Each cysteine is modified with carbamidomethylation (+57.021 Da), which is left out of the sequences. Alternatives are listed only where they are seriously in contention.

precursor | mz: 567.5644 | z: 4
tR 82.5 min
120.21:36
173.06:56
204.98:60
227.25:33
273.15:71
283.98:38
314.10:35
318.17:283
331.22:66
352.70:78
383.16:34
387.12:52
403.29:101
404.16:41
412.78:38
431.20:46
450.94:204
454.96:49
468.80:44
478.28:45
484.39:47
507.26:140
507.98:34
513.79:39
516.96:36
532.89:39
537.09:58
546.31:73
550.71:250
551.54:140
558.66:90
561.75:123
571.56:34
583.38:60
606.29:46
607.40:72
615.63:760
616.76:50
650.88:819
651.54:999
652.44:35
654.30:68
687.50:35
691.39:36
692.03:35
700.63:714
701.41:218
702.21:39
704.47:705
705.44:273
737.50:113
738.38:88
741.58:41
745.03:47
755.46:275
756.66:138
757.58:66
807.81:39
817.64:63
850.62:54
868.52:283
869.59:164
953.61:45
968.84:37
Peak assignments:
y2: 331.22
y7++: 450.94
y8++: 507.26
y9++: 550.71
b5: 583.38
y10++: 615.63
y11++: 650.88
b6: 654.30
y12++: 700.63
b7-H2O: 737.50
b7: 755.46
b8: 868.52
b8 iso1: 869.59
Top candidate: KPEIDATLVAESIAQQLERR (secure)
Modifications: none; Matched intensity: 44%; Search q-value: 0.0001; Source protein: Small ribosomal subunit protein uS3 (rpsC, A0A1S1P4Z3); Species: Methylorubrum extorquens; Measured neutral mass: 2266.228 Da; Residues whose order the peaks leave open: K1-D5, A14-E18

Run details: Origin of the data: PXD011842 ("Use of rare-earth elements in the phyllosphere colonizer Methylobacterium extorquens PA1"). The sample was prepared from Methylorubrum extorquens PA1. Sample conditions: strain: PA1; material: bacterial cells; setting: in planta (Arabidopsis thaliana phyllosphere). Protease used: trypsin. MS2 spectra: HCD, acquired on Orbitrap Fusion. Fragments were measured at unit resolution, so match them within 0.5 m/z.